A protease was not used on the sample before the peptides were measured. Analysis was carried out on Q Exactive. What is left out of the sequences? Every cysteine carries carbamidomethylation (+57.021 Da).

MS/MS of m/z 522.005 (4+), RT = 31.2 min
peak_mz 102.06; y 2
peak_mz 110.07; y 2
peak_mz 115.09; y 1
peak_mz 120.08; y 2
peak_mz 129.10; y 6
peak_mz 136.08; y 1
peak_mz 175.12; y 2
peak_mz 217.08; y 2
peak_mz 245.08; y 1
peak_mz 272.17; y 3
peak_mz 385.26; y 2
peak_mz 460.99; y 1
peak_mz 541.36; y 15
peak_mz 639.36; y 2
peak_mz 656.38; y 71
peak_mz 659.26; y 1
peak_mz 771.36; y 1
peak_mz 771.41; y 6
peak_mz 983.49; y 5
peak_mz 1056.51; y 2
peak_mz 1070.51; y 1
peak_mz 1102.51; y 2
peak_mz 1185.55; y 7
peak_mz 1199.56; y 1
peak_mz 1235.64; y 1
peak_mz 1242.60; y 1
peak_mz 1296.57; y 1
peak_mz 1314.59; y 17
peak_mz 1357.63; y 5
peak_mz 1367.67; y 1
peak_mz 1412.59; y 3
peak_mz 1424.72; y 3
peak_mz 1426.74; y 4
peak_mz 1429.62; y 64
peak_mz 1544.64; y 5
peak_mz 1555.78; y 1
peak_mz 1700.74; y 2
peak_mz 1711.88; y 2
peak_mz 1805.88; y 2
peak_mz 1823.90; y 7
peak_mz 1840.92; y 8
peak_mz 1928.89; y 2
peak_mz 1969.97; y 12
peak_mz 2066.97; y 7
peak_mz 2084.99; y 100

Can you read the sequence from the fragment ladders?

With a charge of 4+, the precursor at m/z 522.005 amounts to 2083.991 Da as a neutral molecule.

Reading the y ions from the C-terminus, with water plus a proton (19.018) as the start:
y1 175.12: +156.10 = R
y2 272.17: +97.05 = P
y3 385.26: +113.09 = L/I
y4 541.36: +156.10 = R
y5 656.38: +115.02 = D
y6 771.41: +115.03 = D
y8 983.49: +212.08 = a gap that may be D + P (this step gives no order)
y? 1426.74: +443.25 = a stretch of undetermined residues
y? 1555.78: +129.04 = E
y? 1711.88: +156.10 = R
y? 1840.92: +129.04 = E
y? 1969.97: +129.05 = E
From: last y ion; to: whole peptide (MH+); difference: 115.03 = D

b-ion series, N-terminus onward, starting at 1.007 (a proton):
b2 245.08: +244.07 = a gap that may be D + E, or M(+15.99) + P (this step gives no order)
b? 659.26: +414.18 = a stretch of undetermined residues
b? 1102.51: +443.25 = a stretch of undetermined residues
b? 1199.56: +97.05 = P
b? 1314.59: +115.03 = D
b? 1429.62: +115.03 = D
b? 1544.64: +115.02 = D
b? 1700.74: +156.10 = R
Step from the final b ion to the whole peptide (MH+ - H2O): 366.25 = a stretch of undetermined residues

What the steps support is DEERE<443.25>PDDDRLPR; they leave the rest open. Each L may be isoleucine.

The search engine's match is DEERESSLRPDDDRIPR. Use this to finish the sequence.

443.25: SSLR, 443.249 by calculation
Calculated mass 2083.988 Da; observed 2083.991 Da.

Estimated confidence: 0.99
Assignments:
* 2084.99 = p
* 656.38 = y5
* 1429.62 = b12
* 1314.59 = b11
* 541.36 = y4
* 1969.97 = y16
* 1840.92 = y15
* 1823.90 = y15-NH3
* 771.41 = y6
* 983.49 = y8
* 1544.64 = b13
* 1426.74 = y12
* 272.17 = y2
* 1412.59 = b12-NH3
* 1102.51 = b9
* 1700.74 = b14
* 217.08 = a2
* 175.12 = y1
* 1711.88 = y14
* 639.36 = y5-NH3
* 102.06 = immonium E
* 385.26 = y3
* 1199.56 = b10
* 1555.78 = y13
* 1235.64 = y10-NH3
* 1296.57 = b11-H2O
* 659.26 = b5
* 460.99 = y15++++
* 245.08 = b2